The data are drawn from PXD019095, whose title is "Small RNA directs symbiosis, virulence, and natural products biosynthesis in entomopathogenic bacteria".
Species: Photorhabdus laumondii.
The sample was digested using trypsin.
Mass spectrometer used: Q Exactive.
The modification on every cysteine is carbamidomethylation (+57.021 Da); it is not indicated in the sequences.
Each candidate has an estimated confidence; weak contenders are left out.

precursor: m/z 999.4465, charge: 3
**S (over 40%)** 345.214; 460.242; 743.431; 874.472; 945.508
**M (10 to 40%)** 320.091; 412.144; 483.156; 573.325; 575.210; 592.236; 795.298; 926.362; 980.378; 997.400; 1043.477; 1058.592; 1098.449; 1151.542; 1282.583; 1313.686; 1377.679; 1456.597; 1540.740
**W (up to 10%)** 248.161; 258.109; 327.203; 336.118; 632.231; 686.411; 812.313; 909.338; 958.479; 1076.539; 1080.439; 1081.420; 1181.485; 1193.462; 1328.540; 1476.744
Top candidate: AGEGNYGYNATTEQYGDM(+15.99)IAMGILDPTK [99%]
Theoretical neutral mass: 2995.3216 Da
Precursor error: -1.3 ppm
Explained intensity: 91%
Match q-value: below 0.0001
Protein's organism: Photorhabdus laumondii
Neutral mass: 2995.318 Da
Order taken from the database: A1-E3, G4-Y6, G7-N9, T12-E13, G16-M18, T27-K28
Ion assignments: y2 at 248.16, b3 at 258.11, int. GDM(+15.99) at 320.09, y3-H2O at 327.20, int. YGD at 336.12, y3 at 345.21, b5-NH3 at 412.14, y4 at 460.24, int. YGDM(+15.99) at 483.16, y5 at 573.33, b6-NH3 at 575.21, b6 at 592.24, b7-NH3 at 632.23, y6 at 686.41, y7 at 743.43, b8-NH3 at 795.30, y8 at 874.47, b9-NH3 at 909.34, b9 at 926.36, y9 at 945.51, b10-NH3 at 980.38, b10 at 997.40, y10 at 1058.59, b11-H2O at 1080.44, b11-NH3 at 1081.42, b11 at 1098.45, b12-H2O at 1181.49, y13-CH4SO at 1313.69, b13 at 1328.54, y13 at 1377.68, b14 at 1456.60, y14-CH4SO at 1476.74, y14 at 1540.74